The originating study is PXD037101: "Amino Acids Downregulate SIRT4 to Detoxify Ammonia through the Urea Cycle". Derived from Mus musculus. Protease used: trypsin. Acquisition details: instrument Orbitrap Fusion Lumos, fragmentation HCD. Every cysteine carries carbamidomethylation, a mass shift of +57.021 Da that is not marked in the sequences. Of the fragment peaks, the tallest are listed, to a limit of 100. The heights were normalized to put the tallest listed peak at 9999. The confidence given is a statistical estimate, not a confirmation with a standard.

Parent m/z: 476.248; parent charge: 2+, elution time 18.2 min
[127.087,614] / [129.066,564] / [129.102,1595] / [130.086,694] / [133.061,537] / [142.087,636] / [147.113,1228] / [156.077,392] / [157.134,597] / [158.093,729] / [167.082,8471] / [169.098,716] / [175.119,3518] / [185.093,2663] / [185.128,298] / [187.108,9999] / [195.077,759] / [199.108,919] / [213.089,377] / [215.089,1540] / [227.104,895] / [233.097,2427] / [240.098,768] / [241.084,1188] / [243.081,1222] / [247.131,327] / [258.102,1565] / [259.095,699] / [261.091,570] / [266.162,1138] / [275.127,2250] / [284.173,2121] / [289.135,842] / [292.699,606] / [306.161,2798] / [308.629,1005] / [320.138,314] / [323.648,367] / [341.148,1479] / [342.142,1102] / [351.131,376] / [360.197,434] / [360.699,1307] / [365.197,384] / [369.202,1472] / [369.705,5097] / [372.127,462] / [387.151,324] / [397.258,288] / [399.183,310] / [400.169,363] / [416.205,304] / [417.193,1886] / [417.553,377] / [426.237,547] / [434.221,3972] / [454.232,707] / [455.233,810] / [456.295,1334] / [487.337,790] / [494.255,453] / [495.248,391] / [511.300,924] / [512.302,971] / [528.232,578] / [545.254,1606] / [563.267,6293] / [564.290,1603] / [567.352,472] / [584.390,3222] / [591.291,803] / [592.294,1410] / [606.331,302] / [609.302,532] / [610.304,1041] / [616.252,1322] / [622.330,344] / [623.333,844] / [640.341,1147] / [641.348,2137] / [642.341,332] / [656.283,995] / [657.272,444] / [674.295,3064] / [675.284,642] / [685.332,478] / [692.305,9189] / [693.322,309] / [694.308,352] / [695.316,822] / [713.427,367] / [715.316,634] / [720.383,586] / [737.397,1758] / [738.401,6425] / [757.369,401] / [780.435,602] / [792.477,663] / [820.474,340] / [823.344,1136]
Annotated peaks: y1+ +K 147.113; y2+ +H 284.173; y3+ +L 397.258; y4+ +N 511.300; y5+ +E 640.341; y6+ +P 737.397; y6++ 369.202; y1-H2O+ 129.102; y1-NH3+ 130.086; y2-H2O+ 266.162; y5-H2O+ 622.330; y6-H2O++ 360.197; a2+ 187.108
Possible identities:
1. DVPENLHK	high
Intensity explained: 17%
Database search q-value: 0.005
Protein's organism: Mus musculus
Order not shown by the fragments: D1-V2
Probably co-isolated: EMEEQMR [z=2] - y1+ 175.119; b2+ 261.091; y2+ 306.161; y3+ 434.221; y4+ 563.267; y5+ 692.305; y6+ 823.344